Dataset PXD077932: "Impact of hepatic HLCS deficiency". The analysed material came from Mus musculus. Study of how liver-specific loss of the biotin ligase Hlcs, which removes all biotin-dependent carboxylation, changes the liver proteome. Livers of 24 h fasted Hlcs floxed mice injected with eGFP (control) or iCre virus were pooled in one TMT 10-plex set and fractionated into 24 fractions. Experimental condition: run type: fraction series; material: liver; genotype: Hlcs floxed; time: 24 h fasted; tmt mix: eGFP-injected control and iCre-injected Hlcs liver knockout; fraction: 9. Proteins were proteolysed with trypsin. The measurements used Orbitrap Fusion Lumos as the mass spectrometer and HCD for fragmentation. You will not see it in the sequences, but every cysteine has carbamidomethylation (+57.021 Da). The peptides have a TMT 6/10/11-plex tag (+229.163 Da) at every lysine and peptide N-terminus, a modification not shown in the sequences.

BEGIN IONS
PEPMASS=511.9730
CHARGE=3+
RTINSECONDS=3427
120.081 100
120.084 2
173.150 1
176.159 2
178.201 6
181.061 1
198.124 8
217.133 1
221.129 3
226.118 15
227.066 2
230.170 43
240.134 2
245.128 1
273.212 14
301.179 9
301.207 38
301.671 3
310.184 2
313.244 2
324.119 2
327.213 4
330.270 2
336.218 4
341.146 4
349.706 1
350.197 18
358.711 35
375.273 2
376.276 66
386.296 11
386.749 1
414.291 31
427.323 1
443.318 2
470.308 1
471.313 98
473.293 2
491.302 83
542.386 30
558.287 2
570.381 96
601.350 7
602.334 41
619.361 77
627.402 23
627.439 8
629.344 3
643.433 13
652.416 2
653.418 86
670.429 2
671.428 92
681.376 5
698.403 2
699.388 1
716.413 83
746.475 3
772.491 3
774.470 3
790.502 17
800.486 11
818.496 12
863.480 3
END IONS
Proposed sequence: AIGVTFPQDK - 99%
Molecular formula: C65[13C]8H118N14[15N]2O19 | Calculated monoisotopic mass: 1532.8968 Da | Mass error: +0.2 ppm | Explained intensity: 93% | Bonds covered: 9 of 9 | Observed mass: 1532.897 Da | Stretches of unproven order: none
Labelled peaks: 120.081: Imm-F, 198.124: int(PQ-CO), 217.133: int(FP-CO), 226.118: int(PQ), 230.170: tag ion, 245.128: int(FP), 273.212: a1, 301.179: y3-H2O++, 301.207: b1, 301.671: y3-NH3++, 310.184: y3++, 341.146: int(PQD), 349.706: y4-H2O++, 350.197: y4-NH3++, 358.711: y4++, 376.276: y1, 386.296: a2, 414.291: b2, 443.318: a3, 471.313: b3, 473.293: y2-H2O, 491.302: y2, 542.386: a4, 570.381: b4, 601.350: y3-H2O, 602.334: y3-NH3, 619.361: y3, 643.433: a5, 653.418: b5-H2O, 671.428: b5, 698.403: y4-H2O, 699.388: y4-NH3, 716.413: y4, 790.502: a6, 800.486: b6-H2O, 818.496: b6, 863.480: y5